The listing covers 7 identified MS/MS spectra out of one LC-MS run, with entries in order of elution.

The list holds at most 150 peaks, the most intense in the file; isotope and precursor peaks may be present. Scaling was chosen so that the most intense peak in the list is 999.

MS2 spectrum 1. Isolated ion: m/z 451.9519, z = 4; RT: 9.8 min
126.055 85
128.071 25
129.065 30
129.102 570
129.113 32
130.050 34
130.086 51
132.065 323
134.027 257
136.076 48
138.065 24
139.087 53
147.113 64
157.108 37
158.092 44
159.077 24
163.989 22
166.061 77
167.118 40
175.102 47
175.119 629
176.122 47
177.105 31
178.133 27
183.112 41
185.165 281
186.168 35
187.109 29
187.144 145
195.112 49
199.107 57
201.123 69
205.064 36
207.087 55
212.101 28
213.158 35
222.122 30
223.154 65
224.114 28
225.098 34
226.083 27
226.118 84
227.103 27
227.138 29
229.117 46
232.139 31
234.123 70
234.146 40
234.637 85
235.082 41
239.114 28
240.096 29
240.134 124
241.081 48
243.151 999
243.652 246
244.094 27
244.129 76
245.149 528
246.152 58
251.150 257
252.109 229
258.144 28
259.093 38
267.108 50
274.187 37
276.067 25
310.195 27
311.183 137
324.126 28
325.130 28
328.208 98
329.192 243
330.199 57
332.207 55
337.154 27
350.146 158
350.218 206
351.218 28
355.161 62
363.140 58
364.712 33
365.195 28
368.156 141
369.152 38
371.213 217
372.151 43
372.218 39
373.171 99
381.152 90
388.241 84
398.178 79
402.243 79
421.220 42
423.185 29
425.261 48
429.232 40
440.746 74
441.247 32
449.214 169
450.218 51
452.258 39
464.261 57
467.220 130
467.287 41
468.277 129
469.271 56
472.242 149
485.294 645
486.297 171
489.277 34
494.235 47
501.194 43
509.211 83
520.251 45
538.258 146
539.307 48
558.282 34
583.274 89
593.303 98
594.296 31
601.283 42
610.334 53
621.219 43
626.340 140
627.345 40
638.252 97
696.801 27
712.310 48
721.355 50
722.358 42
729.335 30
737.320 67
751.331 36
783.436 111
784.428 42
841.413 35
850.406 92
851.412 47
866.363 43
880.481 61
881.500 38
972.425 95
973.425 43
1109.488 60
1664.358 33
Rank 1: [+42.0106]-SHTVAC[+58.0055]GGGGDHSHQVR 0.90
Fragment matches: 129.113 (imm(R)); 130.050 (b1); 157.108 (y1-18); 158.092 (y1-17); 175.119 (y1); 176.122 (y1+i); 239.114 (a2); 267.108 (b2); 274.187 (y2); 350.146 (b6^2); 368.156 (b3); 402.243 (y3); 423.185 (y12^3); 449.214 (b4-18); 450.218 (b4-18+i); 467.220 (b4); 520.251 (b5-18); 538.258 (b5); 539.307 (y4); 626.340 (y5); 627.345 (y5+i)

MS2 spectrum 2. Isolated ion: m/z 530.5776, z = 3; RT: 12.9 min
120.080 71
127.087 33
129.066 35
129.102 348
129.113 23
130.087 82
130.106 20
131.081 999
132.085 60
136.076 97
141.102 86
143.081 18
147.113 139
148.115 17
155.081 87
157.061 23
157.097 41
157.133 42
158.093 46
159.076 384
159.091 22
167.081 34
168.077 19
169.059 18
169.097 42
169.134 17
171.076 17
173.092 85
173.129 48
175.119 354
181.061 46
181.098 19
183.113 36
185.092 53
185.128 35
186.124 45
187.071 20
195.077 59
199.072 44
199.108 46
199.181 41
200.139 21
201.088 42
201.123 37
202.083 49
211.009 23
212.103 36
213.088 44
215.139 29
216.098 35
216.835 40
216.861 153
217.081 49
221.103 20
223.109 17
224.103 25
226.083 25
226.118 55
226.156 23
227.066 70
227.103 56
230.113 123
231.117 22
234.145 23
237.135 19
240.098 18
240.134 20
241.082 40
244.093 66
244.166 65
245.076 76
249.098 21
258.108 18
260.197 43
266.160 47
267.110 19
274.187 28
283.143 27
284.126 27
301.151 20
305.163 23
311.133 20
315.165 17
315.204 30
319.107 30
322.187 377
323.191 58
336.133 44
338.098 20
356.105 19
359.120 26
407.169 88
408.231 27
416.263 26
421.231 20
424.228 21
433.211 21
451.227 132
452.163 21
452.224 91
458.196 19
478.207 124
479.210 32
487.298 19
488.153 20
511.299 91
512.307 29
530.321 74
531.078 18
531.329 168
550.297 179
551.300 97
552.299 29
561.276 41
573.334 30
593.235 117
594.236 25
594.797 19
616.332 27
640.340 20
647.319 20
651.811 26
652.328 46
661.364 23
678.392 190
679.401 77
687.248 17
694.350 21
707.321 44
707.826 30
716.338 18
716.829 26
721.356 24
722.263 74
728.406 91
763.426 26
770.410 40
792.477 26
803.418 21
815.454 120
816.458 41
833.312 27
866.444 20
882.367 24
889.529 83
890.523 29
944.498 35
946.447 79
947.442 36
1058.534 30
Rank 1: SAEDENEHKVEFR 0.99
Bond coverage: 10 of 12
Fragment matches: 120.080 (imm(F)); 129.113 (imm(R)); 131.081 (a2); 132.085 (a2+i); 158.093 (y1-17); 159.076 (b2); 173.092 (internal AE-28); 175.119 (y1); 201.088 (internal AE); 216.098 (internal EN-28); 217.081 (internal ED-28); 226.083 (internal EN-18); 226.118 (y3^2); 227.066 (internal ED-18); 244.093 (internal EN); 245.076 (internal ED); 249.098 (internal EH-18); 266.160 (internal HK); 267.110 (internal EH); 305.163 (y2-17); 322.187 (y2); 323.191 (y2+i); 359.120 (internal DEN); 408.231 (y6^2); 451.227 (y3); 550.297 (y4); 551.300 (y4+i); 552.299 (y4+2i); 651.811 (y10^2); 661.364 (y5-17); 678.392 (y5); 679.401 (y5+i); 707.321 (y11-18^2); 707.826 (y11-18^2+i); 716.338 (y11^2); 815.454 (y6); 816.458 (y6+i); 944.498 (y7); 1058.534 (y8)

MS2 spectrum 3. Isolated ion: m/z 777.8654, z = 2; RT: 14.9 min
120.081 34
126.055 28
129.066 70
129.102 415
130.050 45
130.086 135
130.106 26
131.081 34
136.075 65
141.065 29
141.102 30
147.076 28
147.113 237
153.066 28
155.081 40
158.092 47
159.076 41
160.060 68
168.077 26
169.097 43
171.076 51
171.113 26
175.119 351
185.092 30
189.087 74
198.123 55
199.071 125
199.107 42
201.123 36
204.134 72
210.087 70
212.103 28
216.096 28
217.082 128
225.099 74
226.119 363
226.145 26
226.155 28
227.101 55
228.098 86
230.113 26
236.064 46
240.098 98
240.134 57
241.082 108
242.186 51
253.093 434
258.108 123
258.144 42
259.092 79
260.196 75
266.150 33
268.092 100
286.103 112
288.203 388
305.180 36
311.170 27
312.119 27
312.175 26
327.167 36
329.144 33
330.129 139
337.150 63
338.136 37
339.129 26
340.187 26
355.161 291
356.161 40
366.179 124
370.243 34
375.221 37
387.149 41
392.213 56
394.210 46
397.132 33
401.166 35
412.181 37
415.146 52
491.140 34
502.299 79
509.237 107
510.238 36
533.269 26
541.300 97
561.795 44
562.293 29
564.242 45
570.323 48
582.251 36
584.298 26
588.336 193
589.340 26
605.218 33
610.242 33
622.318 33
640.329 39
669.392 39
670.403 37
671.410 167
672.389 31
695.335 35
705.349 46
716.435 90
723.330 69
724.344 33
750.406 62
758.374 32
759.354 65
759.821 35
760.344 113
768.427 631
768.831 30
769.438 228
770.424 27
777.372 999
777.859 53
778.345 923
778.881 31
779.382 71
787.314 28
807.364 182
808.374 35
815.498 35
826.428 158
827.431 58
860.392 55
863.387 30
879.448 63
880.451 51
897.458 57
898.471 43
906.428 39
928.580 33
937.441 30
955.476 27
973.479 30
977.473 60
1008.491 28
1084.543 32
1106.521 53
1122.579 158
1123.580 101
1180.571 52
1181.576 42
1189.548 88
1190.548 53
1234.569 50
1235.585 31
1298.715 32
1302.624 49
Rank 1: DHISEIHGC[+58.0055]ISTGK 0.90
Fragment matches: 129.102 (y1-18); 130.086 (y1-17); 130.106 (y1-18+i); 147.113 (y1); 204.134 (y2); 225.099 (a2); 253.093 (b2); 305.180 (y3); 366.179 (b3); 392.213 (y4); 564.242 (b5-18); 582.251 (b5); 695.335 (b6); 723.330 (y7); 777.859 (parent^2); 860.392 (y8); 973.479 (y9); 1189.548 (y11); 1190.548 (y11+i); 1302.624 (y12)

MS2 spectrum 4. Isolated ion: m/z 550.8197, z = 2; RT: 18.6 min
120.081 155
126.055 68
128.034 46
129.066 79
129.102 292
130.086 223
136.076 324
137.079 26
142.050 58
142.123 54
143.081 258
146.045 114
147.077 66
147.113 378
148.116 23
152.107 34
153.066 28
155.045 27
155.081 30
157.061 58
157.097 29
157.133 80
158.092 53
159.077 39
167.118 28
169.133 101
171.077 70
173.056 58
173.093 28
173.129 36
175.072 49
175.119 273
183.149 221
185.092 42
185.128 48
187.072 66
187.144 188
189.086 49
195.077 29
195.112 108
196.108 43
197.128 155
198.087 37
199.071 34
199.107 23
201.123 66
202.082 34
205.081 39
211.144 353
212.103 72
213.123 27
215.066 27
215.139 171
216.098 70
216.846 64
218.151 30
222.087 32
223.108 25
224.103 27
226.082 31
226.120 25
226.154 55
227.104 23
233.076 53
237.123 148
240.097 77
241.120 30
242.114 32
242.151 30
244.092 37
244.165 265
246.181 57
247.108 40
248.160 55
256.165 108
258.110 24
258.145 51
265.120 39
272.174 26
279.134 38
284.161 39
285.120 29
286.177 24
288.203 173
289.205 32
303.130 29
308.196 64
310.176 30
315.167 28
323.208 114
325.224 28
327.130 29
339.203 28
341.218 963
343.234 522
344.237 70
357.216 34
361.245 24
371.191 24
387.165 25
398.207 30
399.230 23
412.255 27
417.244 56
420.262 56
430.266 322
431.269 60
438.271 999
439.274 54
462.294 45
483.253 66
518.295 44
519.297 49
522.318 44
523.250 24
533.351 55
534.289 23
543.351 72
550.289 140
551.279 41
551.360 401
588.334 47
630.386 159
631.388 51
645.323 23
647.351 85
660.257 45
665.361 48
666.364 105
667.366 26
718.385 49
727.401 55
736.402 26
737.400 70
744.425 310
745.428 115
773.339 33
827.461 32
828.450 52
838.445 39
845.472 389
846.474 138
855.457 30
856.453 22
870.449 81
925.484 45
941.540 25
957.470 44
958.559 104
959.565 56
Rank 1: AALTNSLSPVK 0.99
Bond coverage: 9 of 10
Fragment matches: 129.102 (y1-18); 130.086 (y1-17); 143.081 (b2); 147.113 (y1); 148.116 (y1+i); 246.181 (y2); 256.165 (b3); 284.161 (internal SPV); 285.120 (internal TNS-18); 286.177 (internal ALT); 303.130 (internal TNS); 315.167 (internal NSL); 325.224 (y3-18); 339.203 (b4-18); 343.234 (y3); 344.237 (y3+i); 357.216 (b4); 412.255 (y4-18); 430.266 (y4); 431.269 (y4+i); 543.351 (y5); 630.386 (y6); 631.388 (y6+i); 727.401 (y7-17); 744.425 (y7); 745.428 (y7+i); 827.461 (y8-18); 828.450 (y8-17); 845.472 (y8); 846.474 (y8+i); 855.457 (b9); 856.453 (b9+i); 958.559 (y9); 959.565 (y9+i)

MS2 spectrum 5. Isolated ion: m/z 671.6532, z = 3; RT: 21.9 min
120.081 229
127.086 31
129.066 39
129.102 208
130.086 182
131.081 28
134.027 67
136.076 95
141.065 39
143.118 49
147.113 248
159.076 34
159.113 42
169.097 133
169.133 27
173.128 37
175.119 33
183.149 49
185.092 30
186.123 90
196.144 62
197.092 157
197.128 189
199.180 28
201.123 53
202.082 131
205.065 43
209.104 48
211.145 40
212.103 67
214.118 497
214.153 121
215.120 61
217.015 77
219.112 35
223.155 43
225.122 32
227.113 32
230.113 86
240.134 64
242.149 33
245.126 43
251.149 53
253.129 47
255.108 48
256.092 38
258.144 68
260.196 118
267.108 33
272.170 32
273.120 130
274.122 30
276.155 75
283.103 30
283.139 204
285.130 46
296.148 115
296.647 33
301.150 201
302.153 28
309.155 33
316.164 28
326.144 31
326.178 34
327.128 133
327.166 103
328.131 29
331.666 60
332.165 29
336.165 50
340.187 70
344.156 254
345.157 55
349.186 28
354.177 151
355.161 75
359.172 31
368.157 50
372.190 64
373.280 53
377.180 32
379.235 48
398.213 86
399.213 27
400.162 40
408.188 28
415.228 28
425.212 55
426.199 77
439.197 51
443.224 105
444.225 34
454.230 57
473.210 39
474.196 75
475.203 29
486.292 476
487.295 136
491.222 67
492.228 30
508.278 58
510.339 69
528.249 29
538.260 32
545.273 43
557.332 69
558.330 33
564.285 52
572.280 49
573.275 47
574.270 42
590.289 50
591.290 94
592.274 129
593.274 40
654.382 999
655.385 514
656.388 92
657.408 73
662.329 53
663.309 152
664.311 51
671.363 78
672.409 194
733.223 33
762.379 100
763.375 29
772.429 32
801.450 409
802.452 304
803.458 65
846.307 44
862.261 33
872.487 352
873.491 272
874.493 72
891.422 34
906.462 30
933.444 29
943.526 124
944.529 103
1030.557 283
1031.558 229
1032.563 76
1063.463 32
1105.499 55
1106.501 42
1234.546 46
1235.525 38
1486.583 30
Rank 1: QLTEHAVEGDC[+58.0055]DFHILK 0.90
Fragment matches: 120.081 (imm(F)); 129.102 (y1-18); 130.086 (y1-17); 147.113 (y1); 214.153 (a2); 225.122 (b2-17); 242.149 (b2); 260.196 (y2); 296.148 (b5-18^2); 296.647 (b5-18^2+i); 331.666 (b6-18^2); 332.165 (b6-18^2+i); 373.280 (y3); 454.230 (b4-18); 510.339 (y4); 591.290 (b5-18); 592.274 (b5-17); 593.274 (b5-17+i); 657.408 (y5); 662.329 (b6-18); 663.309 (b6-17); 664.311 (b6-17+i); 762.379 (b7-17); 772.429 (y6); 891.422 (b8-17); 933.444 (y7); 1063.463 (b10-17); 1105.499 (y9); 1106.501 (y9+i); 1234.546 (y10); 1486.583 (b13-17)

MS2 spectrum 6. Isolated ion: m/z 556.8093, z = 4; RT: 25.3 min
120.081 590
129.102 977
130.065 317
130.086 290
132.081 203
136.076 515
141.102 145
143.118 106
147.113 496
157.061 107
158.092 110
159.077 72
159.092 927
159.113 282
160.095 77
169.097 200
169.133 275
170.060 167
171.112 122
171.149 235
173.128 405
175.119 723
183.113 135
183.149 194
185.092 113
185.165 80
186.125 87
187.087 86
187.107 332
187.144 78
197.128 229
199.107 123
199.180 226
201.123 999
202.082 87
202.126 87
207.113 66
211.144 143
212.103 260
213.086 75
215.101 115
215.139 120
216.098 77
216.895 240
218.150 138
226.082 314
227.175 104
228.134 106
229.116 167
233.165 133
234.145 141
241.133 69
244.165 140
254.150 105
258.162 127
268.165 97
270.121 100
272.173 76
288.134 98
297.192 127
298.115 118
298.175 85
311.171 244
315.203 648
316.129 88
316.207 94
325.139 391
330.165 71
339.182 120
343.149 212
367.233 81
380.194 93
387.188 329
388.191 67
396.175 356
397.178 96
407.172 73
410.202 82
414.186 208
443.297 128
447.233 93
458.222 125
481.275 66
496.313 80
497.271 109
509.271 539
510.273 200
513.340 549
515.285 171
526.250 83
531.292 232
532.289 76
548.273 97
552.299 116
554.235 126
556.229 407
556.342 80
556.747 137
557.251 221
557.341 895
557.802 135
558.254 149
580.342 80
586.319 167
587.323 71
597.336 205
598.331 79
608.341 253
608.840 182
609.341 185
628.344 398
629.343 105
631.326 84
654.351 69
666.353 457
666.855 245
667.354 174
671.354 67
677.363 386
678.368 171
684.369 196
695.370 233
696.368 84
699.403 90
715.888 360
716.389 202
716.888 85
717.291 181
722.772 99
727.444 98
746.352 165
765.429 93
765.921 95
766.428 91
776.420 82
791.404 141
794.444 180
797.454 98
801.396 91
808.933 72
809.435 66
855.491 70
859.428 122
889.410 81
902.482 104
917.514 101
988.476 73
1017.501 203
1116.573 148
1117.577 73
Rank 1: VPTPNVSVVDLTC[+58.0055]RLEKPAK 0.90
Fragment matches: 129.102 (y1-18); 130.086 (y1-17); 147.113 (y1); 169.133 (a2); 197.128 (b2); 201.123 (y2-17); 202.126 (y2-17+i); 218.150 (y2); 297.192 (y3-18); 298.175 (b3); 311.171 (internal PNV); 315.203 (y3); 316.207 (y3+i); 330.165 (internal DLT); 410.202 (internal PTPN); 443.297 (y4); 481.275 (a5); 497.271 (internal PNVSV); 509.271 (b5); 510.273 (b5+i); 552.299 (y9^2); 580.342 (a6); 608.341 (b6); 609.341 (b6+i); 666.353 (y11^2); 666.855 (y11^2+i); 667.354 (y11^2+2i); 677.363 (b7-18); 678.368 (b7-18+i); 695.370 (b7); 696.368 (b7+i); 715.888 (y12^2); 716.389 (y12^2+i); 716.888 (y12^2+2i); 765.429 (y13^2); 794.444 (b8); 808.933 (y14^2); 809.435 (y14^2+i)

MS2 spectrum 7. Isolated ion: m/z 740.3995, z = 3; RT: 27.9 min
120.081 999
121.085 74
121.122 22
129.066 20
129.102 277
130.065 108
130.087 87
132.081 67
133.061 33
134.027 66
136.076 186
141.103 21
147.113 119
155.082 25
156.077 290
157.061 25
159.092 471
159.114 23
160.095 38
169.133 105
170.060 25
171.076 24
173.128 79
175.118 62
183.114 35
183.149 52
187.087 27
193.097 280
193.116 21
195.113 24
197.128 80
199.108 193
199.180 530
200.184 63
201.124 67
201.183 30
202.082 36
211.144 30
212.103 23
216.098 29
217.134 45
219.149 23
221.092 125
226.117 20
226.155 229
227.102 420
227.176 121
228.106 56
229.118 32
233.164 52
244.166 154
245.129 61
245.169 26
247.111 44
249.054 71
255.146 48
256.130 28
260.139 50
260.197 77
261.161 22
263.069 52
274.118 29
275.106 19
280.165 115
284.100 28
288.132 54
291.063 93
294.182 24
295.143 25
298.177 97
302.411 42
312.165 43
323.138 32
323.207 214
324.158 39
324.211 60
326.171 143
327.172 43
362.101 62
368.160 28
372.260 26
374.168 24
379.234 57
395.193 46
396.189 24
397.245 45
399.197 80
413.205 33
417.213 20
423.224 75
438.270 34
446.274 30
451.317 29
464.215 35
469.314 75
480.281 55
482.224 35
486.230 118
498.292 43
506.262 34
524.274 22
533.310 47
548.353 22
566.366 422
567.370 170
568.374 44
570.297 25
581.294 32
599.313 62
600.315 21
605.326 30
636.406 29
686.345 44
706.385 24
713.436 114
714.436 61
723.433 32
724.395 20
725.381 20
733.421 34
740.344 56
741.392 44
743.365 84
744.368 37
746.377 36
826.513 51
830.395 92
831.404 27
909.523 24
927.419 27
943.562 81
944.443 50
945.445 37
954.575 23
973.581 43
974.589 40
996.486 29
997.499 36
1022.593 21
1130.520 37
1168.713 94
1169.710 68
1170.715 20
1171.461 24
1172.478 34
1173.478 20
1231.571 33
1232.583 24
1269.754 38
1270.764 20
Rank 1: LIC[+58.0055]EATNFTPKPITVSWLK 0.90
Fragment matches: 120.081 (imm(F)); 121.085 (imm(F)+i); 129.102 (y1-18); 130.087 (y1-17); 147.113 (y1); 159.092 (imm(W)); 160.095 (imm(W)+i); 199.180 (a2); 200.184 (a2+i); 227.176 (b2); 260.197 (y2); 323.207 (internal PKP); 324.211 (internal PKP+i); 362.101 (internal C[+58.0055]EA); 446.274 (y3); 464.215 (internal TNFT); 498.292 (internal PITVS); 533.310 (y4); 636.406 (internal PKPITV); 733.421 (y6); 943.562 (y8); 1130.520 (b10-18); 1168.713 (y10); 1169.710 (y10+i); 1170.715 (y10+2i); 1269.754 (y11); 1270.764 (y11+i)

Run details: Biological source: Mus musculus. Anti-HA magnetic bead immunoprecipitation from cell lysates, SDS elution, SDS-PAGE, digestion and labelling; EASY-nLC 1200 coupled to Q Exactive HF-X; searched with Proteome Discoverer 2.2. Conditions of this sample: strain: E14 embryonic stem cells; material: cells; treatment: control: 3HA tag only (empty pCAG-3HA); extract: anti-HA immunoprecipitation. For digestion, trypsin was used. The technique used to fragment the peptides was HCD.